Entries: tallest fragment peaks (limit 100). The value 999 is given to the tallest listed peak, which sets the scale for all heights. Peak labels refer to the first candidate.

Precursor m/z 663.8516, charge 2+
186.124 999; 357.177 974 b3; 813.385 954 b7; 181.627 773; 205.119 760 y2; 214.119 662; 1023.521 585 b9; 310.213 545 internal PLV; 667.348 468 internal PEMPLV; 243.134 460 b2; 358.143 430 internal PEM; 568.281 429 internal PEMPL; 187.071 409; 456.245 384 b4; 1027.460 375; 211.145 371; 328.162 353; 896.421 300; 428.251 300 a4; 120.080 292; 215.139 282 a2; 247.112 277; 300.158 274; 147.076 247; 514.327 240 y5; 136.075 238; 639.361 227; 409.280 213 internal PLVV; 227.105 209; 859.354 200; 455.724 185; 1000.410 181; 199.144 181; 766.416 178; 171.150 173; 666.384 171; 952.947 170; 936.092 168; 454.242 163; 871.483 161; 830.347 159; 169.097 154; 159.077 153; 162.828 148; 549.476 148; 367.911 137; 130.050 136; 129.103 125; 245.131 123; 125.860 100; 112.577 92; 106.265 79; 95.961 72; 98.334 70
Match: IENVPEMPLVVS - high, 99%
Monoisotopic mass: 1325.6901 Da
Backbone bonds with an ion: 6 of 11
Cleavage: one end was not made by the enzyme
Order not fixed by the main ion series: I1-E2, P5-M7, P8-L9, V11-S12

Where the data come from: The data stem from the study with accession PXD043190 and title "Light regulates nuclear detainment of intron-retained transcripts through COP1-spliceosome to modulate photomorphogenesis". The sample originates from Arabidopsis thaliana. Conditions of this sample: genotype: DCS1 overexpression (YFP tag); treatment: immunoprecipitation bait DCS1 (YFP tag). Enzymatic digestion was performed using trypsin. Tandem mass spectra were obtained on Orbitrap Fusion by means of HCD fragmentation.